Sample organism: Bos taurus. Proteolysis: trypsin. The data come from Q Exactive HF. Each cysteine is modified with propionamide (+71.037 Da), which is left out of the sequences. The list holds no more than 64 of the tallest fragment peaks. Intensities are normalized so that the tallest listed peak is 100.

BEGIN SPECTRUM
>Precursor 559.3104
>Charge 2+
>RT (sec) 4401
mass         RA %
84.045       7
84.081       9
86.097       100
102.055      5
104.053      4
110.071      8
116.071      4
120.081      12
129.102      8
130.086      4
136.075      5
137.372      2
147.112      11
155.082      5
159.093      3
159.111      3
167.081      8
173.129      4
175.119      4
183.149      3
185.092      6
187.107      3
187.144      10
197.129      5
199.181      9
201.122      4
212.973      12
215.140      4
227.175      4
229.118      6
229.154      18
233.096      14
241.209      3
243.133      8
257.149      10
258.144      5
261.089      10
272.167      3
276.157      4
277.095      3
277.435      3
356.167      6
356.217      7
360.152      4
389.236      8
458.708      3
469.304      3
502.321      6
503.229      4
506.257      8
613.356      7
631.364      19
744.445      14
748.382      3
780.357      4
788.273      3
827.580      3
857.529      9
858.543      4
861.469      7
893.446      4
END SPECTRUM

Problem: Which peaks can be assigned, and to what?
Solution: y1 147.112 | y2 276.157 | y3 389.236 | y4 502.321 | y5 631.364 | y6 744.445 | y7 857.529 | b2 261.089 | y1-H2O 129.102 | y1-NH3 130.086 | y2-H2O 258.144 | y5-H2O 613.356 | b3-H2O 356.167 | a1 102.055 | a2 233.096 | LI-CO internal 199.181 | IE-CO internal 215.140 | LI internal 227.175 | IE internal 243.133 | LIE internal 356.217 | E-H2O immonium 84.045 | K-NH3 immonium 84.081 | L/I immonium 86.097 | M immonium 104.053

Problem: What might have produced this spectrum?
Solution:
- EMLIEIIEK (0.99)

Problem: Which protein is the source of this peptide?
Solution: AP-3 complex subunit beta-1 (AP3B1, Q32PG1), residues 186 to 194.

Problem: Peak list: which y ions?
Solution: y1, y2, y3, y4, y5, y6 and y7.

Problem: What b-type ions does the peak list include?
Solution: b2.